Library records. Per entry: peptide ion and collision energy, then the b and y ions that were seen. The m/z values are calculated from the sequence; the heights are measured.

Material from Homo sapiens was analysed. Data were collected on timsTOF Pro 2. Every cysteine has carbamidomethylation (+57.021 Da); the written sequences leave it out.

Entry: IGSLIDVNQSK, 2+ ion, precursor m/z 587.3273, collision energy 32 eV
234.145 | 62 y2; 258.145 | 64 b3; 362.203 | 95 y3; 371.229 | 72 b4; 476.246 | 86 y4;
484.313 | 62 b5; 575.315 | 44 y5; 599.340 | 68 b6; 690.342 | 77 y6; 698.408 | 46 b7;
803.426 | 52 y7; 812.451 | 58 b8; 916.510 | 100 y8; 940.510 | 60 b9; 1003.542 | 85 y9;
1060.563 | 99 y10

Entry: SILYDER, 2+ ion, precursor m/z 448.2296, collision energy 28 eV
304.162 | 71 y2; 419.188 | 50 y3; 582.252 | 97 y4; 695.336 | 100 y5; 808.420 | 41 y6

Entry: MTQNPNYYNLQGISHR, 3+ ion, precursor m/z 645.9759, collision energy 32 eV
312.178 | 37 y2; 405.733 | 77 y7(2+); 512.294 | 18 y4; 569.315 | 81 y5; 572.250 | 62 b5;
625.817 | 54 y10(2+); 682.839 | 64 y11(2+); 686.293 | 46 b6; 697.374 | 68 y6; 731.365 | 100 y12(2+);
788.387 | 85 y13(2+); 810.458 | 30 y7; 849.356 | 44 b7; 852.416 | 63 y14(2+); 902.940 | 68 y15(2+);
924.501 | 21 y8; 1012.419 | 88 b8; 1087.564 | 31 y9; 1126.462 | 60 b9; 1239.546 | 58 b10;
1250.628 | 28 y10; 1364.671 | 23 y11; 1461.723 | 22 y12

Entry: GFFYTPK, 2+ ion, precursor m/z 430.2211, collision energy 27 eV
244.166 | 98 y2; 345.213 | 51 y3; 508.277 | 100 y4; 655.345 | 91 y5; 802.413 | 38 y6